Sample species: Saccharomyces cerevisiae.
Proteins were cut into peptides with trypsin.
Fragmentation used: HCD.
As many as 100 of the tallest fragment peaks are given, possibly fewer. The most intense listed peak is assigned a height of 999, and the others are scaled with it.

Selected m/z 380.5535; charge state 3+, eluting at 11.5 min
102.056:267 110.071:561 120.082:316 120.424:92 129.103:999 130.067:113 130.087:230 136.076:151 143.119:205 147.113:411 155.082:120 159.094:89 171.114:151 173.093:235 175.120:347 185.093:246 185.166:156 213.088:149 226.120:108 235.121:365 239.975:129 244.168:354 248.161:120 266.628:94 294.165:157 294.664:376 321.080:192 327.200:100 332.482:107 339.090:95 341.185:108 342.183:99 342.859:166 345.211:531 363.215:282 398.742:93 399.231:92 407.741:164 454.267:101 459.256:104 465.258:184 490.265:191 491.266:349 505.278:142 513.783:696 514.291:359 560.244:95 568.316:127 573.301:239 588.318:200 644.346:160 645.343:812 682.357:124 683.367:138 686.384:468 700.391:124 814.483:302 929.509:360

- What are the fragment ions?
  147.113 y1, 248.161 y2, 345.211 y3, 459.256 y4, 573.301 y5, 686.384 y6, 814.483 y7, 407.741 y7++, 929.509 y8, 465.258 y8++, 513.783 y9++, 342.859 y9+++, 454.267 b4, 129.103 y1-H2O, 130.087 y1-NH3, 327.200 y3-H2O, 398.742 y7-H2O++, 399.231 y7-NH3++, 341.185 PDK internal, 682.357 PDKINN internal

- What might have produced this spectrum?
  LPDKINNPTK
Conf.: confident